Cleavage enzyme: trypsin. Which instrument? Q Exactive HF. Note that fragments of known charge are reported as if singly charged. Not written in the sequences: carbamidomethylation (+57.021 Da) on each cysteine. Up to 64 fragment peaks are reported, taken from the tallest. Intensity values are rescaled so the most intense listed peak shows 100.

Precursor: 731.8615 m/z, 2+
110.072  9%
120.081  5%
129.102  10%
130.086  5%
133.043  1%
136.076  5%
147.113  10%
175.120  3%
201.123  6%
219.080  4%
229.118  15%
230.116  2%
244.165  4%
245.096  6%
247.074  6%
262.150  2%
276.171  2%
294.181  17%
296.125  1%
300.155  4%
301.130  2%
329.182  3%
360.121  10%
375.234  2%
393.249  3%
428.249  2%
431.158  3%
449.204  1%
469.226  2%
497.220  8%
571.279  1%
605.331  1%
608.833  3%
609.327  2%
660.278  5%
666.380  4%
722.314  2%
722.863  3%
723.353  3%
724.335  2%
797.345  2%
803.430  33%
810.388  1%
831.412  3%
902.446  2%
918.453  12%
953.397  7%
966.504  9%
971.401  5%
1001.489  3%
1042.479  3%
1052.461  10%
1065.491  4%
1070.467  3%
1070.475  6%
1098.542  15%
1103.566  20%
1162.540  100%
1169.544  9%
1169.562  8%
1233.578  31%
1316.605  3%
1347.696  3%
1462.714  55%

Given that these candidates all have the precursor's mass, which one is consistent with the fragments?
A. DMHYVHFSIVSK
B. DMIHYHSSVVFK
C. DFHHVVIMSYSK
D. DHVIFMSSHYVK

Candidate B. For the b and y ions, the match counts are 5 for A, 17 for B, 3 for C and 3 for D.

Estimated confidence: 0.99
Marked peaks: 147.11 [y1], 294.18 [y2], 393.25 [y3], 666.38 [y6], 803.43 [y7], 966.50 [y8], 1103.57 [y9], 608.83 [y10^2+], 1347.70 [y11], 247.07 [b2], 497.22 [b4], 660.28 [b5], 797.35 [b6], 971.40 [b8], 1070.48 [b9], 1169.54 [b10], 1316.61 [b11], 129.10 [y1-H2O], 130.09 [y1-NH3], 276.17 [y2-H2O], 953.40 [b8-H2O], 1052.46 [b9-H2O], 219.08 [a2], 469.23 [a4], 1042.48 [a9], 722.86 [p-H2O^2+], 723.35 [p-NH3^2+], 1462.71 [p], 110.07 [H immonium], 120.08 [F immonium], 136.08 [Y immonium]